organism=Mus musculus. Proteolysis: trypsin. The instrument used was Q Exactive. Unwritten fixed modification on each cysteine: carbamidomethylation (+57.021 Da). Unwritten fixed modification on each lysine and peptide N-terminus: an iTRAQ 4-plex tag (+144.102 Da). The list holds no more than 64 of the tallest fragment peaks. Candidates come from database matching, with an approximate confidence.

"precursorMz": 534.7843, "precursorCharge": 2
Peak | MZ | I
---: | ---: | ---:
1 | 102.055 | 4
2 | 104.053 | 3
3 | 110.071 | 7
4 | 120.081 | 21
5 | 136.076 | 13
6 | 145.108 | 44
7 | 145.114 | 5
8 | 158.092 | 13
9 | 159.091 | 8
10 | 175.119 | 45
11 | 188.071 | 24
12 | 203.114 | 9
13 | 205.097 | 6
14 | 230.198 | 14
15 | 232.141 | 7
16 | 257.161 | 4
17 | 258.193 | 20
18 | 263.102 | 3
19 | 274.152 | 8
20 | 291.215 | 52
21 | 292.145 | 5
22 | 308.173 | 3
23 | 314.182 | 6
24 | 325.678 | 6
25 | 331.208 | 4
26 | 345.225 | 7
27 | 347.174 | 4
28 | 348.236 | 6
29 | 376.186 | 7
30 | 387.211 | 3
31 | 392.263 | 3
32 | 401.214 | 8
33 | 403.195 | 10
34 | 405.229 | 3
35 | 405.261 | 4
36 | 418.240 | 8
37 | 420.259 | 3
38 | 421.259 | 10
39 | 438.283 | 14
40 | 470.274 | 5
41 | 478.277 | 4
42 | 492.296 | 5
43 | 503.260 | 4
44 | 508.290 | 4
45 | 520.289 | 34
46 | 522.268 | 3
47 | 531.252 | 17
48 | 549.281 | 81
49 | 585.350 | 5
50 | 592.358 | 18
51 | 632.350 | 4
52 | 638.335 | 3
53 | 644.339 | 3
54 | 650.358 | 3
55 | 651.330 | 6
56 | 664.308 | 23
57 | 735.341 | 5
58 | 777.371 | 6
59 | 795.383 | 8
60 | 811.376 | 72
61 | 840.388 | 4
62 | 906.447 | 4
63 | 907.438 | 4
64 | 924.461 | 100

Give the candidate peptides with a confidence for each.
LFDMSGVR
Posterior probability: 99%

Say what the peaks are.
104.053 (immonium M); 120.081 (immonium F); 145.108 (intact tag); 158.092 (y1-17); 175.119 (y1); 230.198 (a1); 257.161 (y2-17); 258.193 (b1); 263.102 (internal-FD); 314.182 (y3-17); 331.208 (y3); 401.214 (y4-17); 405.261 (b2); 418.240 (y4); 492.296 (a3); 520.289 (b3); 549.281 (y5); 651.330 (b4); 664.308 (y6); 777.371 (b6-18); 795.383 (b6); 811.376 (y7)

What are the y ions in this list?
y1, y3, y4, y5, y6 and y7.

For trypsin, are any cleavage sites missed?
Zero.

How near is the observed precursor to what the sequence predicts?
Calc. m/z 534.7851, error -1.4 ppm.

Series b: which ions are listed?
b1, b2, b3, b4 and b6.